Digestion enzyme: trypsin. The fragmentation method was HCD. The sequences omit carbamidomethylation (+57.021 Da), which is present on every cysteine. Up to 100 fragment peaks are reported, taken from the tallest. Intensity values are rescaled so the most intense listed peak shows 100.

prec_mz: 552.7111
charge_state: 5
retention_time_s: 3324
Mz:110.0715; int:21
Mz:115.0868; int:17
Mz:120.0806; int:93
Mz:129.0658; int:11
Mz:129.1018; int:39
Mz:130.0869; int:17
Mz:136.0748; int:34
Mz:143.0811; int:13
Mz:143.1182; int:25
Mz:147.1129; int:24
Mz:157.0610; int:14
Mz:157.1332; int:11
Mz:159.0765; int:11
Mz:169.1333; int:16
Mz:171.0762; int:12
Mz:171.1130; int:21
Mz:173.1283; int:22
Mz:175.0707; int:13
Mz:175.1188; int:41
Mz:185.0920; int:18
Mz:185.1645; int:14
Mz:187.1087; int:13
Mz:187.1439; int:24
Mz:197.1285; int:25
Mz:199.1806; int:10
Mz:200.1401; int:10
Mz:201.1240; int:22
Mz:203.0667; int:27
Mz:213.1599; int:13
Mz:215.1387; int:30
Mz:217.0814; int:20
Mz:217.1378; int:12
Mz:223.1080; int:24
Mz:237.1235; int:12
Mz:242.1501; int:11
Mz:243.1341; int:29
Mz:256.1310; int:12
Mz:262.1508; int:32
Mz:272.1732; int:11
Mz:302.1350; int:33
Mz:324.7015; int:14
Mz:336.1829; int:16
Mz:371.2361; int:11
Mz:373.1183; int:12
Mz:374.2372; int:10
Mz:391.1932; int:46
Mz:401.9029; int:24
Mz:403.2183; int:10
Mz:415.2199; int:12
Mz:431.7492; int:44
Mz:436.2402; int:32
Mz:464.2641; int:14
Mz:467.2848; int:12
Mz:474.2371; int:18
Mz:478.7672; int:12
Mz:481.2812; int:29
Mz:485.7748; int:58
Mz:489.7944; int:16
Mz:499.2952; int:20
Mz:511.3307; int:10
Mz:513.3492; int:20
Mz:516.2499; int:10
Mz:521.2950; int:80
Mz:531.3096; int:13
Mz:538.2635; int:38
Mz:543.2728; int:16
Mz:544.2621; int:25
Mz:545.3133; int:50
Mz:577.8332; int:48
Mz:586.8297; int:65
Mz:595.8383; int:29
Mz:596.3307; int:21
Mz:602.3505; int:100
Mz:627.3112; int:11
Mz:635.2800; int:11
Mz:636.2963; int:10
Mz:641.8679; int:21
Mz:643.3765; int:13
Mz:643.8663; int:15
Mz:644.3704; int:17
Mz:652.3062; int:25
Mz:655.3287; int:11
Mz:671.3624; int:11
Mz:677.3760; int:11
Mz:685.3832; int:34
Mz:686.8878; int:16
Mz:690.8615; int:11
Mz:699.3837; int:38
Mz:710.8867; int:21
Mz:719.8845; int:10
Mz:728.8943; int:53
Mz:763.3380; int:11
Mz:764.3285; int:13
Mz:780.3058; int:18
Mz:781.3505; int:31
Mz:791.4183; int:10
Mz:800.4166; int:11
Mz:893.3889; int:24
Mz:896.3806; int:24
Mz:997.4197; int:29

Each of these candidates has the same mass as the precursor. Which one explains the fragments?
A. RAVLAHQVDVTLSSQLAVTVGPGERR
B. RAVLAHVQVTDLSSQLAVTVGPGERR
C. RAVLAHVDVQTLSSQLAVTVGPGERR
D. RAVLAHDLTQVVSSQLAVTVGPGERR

C = RAVLAHVDVQTLSSQLAVTVGPGERR. Matched b and y ions per candidate: 15 for A, 15 for B, 18 for C and 13 for D.

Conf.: 99%
Peak identities: imm H 110.0715; y_1 175.1188; b_6²⁺ 324.7015; y_6²⁺ 336.1829; b_7²⁺ 374.2372; b_8²⁺ 431.7492; y_8²⁺ 436.2402; b_13³⁺ 464.2641; b_9²⁺ 481.2812; y_9²⁺ 485.7748; b_5 511.3307; y_10²⁺ 521.2950; b_10²⁺ 545.3133; y_11²⁺ 577.8332; b_11-H2O²⁺ 586.8297; b_11²⁺ 595.8383; y_5-H2O 596.3307; y_12²⁺ 641.8679; b_12-H2O²⁺ 643.3765; b_12-NH3²⁺ 643.8663; b_12-NH3²⁺ iso1 644.3704; y_6 671.3624; y_13²⁺ 685.3832; b_13-H2O²⁺ 686.8878; y_14-H2O²⁺ 719.8845; y_14²⁺ 728.8943